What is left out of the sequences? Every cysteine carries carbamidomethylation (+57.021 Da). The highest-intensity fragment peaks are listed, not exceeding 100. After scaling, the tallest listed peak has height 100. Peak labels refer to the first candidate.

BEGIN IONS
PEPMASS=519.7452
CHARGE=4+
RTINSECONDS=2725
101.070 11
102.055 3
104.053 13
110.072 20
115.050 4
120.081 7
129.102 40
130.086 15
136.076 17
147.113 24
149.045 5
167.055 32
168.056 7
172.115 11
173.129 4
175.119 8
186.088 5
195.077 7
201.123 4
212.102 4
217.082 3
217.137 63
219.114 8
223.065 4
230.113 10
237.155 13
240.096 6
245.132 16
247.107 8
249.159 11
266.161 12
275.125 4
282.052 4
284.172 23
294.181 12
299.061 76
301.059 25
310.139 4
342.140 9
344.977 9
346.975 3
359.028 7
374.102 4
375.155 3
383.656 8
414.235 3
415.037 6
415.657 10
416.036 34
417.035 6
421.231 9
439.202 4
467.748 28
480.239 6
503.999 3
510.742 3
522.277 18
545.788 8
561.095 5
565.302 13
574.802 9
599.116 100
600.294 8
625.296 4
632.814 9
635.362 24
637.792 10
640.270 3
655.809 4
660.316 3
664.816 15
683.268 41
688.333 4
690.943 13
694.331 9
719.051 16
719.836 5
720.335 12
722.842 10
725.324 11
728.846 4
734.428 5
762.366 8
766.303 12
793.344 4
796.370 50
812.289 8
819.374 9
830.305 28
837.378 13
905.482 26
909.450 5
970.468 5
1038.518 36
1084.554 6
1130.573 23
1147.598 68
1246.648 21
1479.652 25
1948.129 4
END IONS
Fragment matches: 147.113 = y1 | 284.172 = y2 | 421.231 = y3 | 522.277 = y4 | 635.362 = y5 | 734.428 = y6 | 905.482 = y8 | 545.788 = y10(2+) | 1147.598 = y11 | 1246.648 = y12 | 819.374 = y15(2+) | 439.202 = b3 | 683.268 = b5 | 342.140 = b5(2+) | 830.305 = b6 | 415.657 = b6(2+) | 129.102 = y1-H2O | 130.086 = y1-NH3 | 266.161 = y2-H2O | 1130.573 = y11-NH3 | 565.302 = y11-H2O(2+) | 766.303 = b6-CH4SO | 812.289 = b6-H2O | 101.070 = imm(Q) | 102.055 = imm(E) | 104.053 = imm(M) | 110.072 = imm(H) | 136.076 = imm(Y)
Likeliest peptide: KYM[+15.9949]EDM[+15.9949]VGGQGNVLTHHK (firm, 99%)
Mods: oxidation on M3 and oxidation on M6; Monoisotopic mass: 2074.9564 Da; Share of listed intensity explained: 36%; Cleavages seen: 12 of 17; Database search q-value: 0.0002

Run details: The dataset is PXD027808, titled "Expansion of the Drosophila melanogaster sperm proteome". The specimen is from Drosophila melanogaster. Recorded for this sample: strain: w1118; material: sperm from seminal vesicles; time: 7 days old; medium: cornmeal medium. The peptides result from digestion with trypsin. Analysis was carried out on Q Exactive.